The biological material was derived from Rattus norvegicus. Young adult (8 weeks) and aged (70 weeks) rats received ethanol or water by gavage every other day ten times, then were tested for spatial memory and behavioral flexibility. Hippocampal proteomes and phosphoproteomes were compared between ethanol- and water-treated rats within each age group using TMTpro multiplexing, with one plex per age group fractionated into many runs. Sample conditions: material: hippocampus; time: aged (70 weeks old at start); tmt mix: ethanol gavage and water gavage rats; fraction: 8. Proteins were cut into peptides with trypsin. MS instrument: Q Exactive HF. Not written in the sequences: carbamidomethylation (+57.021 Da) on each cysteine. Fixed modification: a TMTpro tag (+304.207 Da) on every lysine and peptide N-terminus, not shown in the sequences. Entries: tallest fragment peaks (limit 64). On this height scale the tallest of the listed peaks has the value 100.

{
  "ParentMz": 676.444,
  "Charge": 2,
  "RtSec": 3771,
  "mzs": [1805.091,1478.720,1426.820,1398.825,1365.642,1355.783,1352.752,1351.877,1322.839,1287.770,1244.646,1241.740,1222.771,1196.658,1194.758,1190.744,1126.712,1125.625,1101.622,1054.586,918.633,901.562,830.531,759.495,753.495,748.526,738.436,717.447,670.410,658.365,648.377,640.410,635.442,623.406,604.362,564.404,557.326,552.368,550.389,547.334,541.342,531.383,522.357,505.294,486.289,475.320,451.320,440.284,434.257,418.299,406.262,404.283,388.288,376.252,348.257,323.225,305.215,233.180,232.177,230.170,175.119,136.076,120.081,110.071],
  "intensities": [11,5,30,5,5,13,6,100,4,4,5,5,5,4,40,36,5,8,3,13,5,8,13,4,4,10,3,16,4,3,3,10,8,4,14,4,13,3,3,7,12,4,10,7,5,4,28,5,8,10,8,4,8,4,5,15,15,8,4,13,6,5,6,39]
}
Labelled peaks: {"y1 +K": 451.320, "y2 +A": 522.357, "y3 +L": 635.442, "y4 +L": 748.526, "y6 +AV": 918.633, "b1 +E": 434.257, "b2 +A": 505.294, "b3 +V": 604.362, "b4 +L": 717.447, "b5 +L": 830.531, "b6 +A": 901.562, "a1": 406.262, "parent": 1351.877, "whole tag": 305.215}
Likeliest peptide: EAVLLAK - high
PTMs: only the fixed ones; Formula: C50[13C]14H112N10[15N]4O16; Calculated monoisotopic mass: 1350.8732 Da; Share of listed intensity explained: 37%; Bond coverage: 6 of 6; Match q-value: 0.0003; Protein: NIMA-related kinase 3 (Nek3, D3ZTD6); Measured neutral mass: 1350.873 Da; Residues whose order the peaks leave open: none